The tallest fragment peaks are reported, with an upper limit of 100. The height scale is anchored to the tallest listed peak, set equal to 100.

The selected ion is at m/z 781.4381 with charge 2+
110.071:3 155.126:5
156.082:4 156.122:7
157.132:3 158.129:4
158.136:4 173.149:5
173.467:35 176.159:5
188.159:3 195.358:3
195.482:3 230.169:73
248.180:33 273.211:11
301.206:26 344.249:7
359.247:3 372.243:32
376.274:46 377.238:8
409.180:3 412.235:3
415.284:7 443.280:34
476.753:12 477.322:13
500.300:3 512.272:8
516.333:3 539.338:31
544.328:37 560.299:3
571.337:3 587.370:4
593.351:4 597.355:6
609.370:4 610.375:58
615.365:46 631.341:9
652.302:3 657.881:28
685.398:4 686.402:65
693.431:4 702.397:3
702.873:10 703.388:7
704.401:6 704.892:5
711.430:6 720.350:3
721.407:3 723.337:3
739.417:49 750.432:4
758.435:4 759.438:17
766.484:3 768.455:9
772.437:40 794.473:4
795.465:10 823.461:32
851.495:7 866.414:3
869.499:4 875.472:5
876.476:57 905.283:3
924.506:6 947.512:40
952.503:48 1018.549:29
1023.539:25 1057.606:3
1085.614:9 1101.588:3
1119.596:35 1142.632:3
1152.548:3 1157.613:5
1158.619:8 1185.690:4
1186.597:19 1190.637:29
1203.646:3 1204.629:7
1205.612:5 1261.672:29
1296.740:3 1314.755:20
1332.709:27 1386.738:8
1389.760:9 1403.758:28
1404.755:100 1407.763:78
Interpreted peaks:
mz,ion
110.071,imm. H
230.169,tag ion
273.211,a1
301.206,b1
344.249,a2
359.247,y1-NH3
372.243,b2
376.274,y1
409.180,internal AAHE
412.235,b7++
415.284,a3
443.280,b3
476.753,b8++
512.272,b9++
516.333,a4
539.338,y2
544.328,b4
560.299,y8++
587.370,a5
593.351,y3-NH3
597.355,b5-H2O
610.375,y3
615.365,b5
631.341,y10++
686.402,b6
721.407,y4-H2O
739.417,y4
772.437,parent-H2O++
795.465,a7
823.461,b7
876.476,y5
924.506,a8
947.512,y6
952.503,b8
1018.549,y7
1023.539,b9
1101.588,y8-H2O
1119.596,y8
1186.597,b10
1190.637,y9
1261.672,y10
Top candidate: [TMT6plex]-AAATAAHEAYK[TMT6plex] (prob. 99%)
Monoisotopic mass: 1560.8666 Da
Precursor mass error: -3.2 ppm
Explained intensity: 62%
Backbone bonds with an ion: 10 of 10
Measured neutral mass: 1560.862 Da

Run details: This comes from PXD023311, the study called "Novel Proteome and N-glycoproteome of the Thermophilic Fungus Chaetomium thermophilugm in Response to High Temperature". Sample: Thermochaetoides thermophila. Sample details: strain: CGMCC 3.17990; material: mycelium; medium: CCM medium; time: 3 days growth; temperature: 30, 50 and 55 °C mixed in one TMT set; fraction: 18. Proteins were cut into peptides with trypsin. The spectra come from Q Exactive Plus, and fragmentation was by HCD.